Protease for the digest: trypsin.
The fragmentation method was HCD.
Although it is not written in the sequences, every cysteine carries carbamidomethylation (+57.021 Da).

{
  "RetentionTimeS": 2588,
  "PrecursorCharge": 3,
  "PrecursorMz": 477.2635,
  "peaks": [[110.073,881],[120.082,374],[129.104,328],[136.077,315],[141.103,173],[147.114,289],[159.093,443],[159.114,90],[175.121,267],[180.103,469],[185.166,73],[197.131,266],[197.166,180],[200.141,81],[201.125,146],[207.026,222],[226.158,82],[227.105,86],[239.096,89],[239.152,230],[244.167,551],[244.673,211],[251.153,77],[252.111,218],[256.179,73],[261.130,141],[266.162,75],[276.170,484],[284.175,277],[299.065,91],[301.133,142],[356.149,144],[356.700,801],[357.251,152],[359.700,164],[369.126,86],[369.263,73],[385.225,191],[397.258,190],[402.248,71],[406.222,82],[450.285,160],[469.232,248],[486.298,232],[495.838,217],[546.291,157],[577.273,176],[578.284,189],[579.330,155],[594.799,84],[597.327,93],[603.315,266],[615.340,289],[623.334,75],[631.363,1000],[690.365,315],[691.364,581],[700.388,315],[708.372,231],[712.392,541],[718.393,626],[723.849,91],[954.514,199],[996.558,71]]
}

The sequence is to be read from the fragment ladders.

The precursor appears at m/z 477.2635 with charge 3+; its neutral mass is 1428.769 Da.

y series | from C-terminus | start H2O + H+ (19.018):
y1 147.114: +128.096 = K
y2 244.167: +97.053 = P
y3 357.251: +113.084 = L/I
y4 486.298: +129.047 = E
y5 615.340: +129.042 = E
y6 712.392: +97.052 = P
Between the last y ion and the whole peptide (MH+): 717.38 = unidentified residues

b fragments, read from the N-terminus, starting with one proton (1.007):
b2 256.179: +255.172 = a gap that could be R + V
b3 369.263: +113.084 = L/I
b5 631.363: +262.100 = a gap that could be D + F, or M + M
b6 718.393: +87.030 = S

These steps get as far as [255.172 Da]L[262.100 Da]SPEELPK, leaving the gaps open. Each L may be isoleucine.

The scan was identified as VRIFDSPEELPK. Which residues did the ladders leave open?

VR weighs 255.170, for the gap of 255.172.
FD weighs 262.095, for the gap of 262.100.
Whole peptide: calculated 1428.761 Da, measured 1428.769.

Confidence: 99%
Fragment annotation:
mz,ion
147.11,y1
244.17,y2
357.25,y3
486.30,y4
615.34,y5
712.39,y6
356.70,y6^2+
256.18,b2
369.26,b3
631.36,b5
718.39,b6
359.70,b6^2+
129.10,y1-18
226.16,y2-18
597.33,y5-18
239.15,b2-17
700.39,b6-18
356.15,internal PEE
469.23,internal PEEL
120.08,Imm-F